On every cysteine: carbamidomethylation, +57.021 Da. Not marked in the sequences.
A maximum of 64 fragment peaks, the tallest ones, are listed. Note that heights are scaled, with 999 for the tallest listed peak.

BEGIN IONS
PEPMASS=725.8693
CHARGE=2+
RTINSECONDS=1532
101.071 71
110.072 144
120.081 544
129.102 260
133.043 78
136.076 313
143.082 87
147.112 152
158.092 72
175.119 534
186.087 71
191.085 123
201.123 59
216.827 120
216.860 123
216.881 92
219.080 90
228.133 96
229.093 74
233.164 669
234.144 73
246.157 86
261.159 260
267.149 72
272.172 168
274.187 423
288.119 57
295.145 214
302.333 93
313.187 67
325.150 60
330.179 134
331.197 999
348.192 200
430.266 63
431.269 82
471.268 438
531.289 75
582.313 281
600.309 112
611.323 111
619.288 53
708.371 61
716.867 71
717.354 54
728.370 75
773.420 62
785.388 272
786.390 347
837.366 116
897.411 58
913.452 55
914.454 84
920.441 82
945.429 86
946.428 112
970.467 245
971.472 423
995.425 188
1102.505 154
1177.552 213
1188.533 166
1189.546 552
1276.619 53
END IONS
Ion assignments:
y1 +R 175.119
y2 +V 274.187
y4 +QE 531.289
y6 +LE 773.420
y9(2+) +AYR 582.313
b3 +ATD 288.119
b8 920.441
b10 +QE 1177.552
b11 +V 1276.619
y1-NH3 158.092
p-H2O(2+) 716.867
p-NH3(2+) 717.354
imm(Q) 101.071
imm(Y) 136.076
Interpretation: ATDAYRLEQEVR
Estimated confidence: 0.90
Other contenders: none
Mods: none; Molecular formula: C61H99N19O22; Calculated monoisotopic mass: 1449.7212 Da; Share of listed intensity explained: 21%; Bonds covered: 5 of 11; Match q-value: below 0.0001; Neutral mass: 1449.724 Da; Order taken from the database: A1-D3, A4-R6, L7-E8, Q9-E10

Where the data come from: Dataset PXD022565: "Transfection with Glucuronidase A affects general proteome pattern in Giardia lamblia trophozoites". The sample was sourced from Giardia duodenalis assemblage B. Sample conditions: strain: WBC6; material: trophozoites; genotype: wild type (untransfected); medium: modified TYI-S-33. Protease used: trypsin. Instrument used: Q Exactive HF. Fragmentation used: HCD.